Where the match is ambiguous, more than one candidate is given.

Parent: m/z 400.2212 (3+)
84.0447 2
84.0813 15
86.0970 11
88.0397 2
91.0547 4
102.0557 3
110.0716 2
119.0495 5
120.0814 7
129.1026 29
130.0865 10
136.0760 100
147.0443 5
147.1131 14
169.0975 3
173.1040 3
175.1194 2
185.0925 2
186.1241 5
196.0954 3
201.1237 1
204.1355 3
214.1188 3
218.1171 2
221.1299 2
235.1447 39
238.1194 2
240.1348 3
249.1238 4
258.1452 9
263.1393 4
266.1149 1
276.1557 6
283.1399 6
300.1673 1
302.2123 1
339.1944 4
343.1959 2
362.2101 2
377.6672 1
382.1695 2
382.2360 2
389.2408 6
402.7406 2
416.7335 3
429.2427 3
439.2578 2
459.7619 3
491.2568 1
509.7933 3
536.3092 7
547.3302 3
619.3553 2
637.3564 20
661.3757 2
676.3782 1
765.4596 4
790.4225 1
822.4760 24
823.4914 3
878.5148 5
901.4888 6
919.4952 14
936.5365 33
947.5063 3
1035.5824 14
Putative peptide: YVNGKTFLEK (99%)
Mods: none
Mass error: +2.0 ppm
Share of listed intensity explained: 73%
Bonds covered: 9 of 9
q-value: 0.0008
Protein match: Proteasome subunit alpha type-2 (PSMA2, P25787)
Protein positions: 167-176
Stretches of unproven order: none
Labelled peaks: {"imm E-H2O": 84.04, "imm K-NH3": 84.08, "imm L/I": 86.10, "imm E": 102.06, "imm F": 120.08, "y1-H2O": 129.10, "y1-NH3": 130.09, "imm Y": 136.08, "y1": 147.11, "GK internal": 186.12, "VN internal": 214.12, "TF-CO internal": 221.13, "a2": 235.14, "TF internal": 249.12, "y2-H2O": 258.15, "b2": 263.14, "y2": 276.16, "NGK internal": 300.17, "TFL internal": 362.21, "y3": 389.24, "y8-H2O^2+": 459.76, "y4": 536.31, "y5": 637.36, "y6": 765.46, "y7": 822.48, "y8-NH3": 919.50, "y9": 1035.58}

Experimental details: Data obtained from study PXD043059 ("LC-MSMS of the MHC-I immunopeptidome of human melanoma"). Taxonomy: Homo sapiens. Sample conditions: extract: MHC class I immunoprecipitated peptides. No protease step here; the peptides were measured undigested. MS instrument: orbitrap.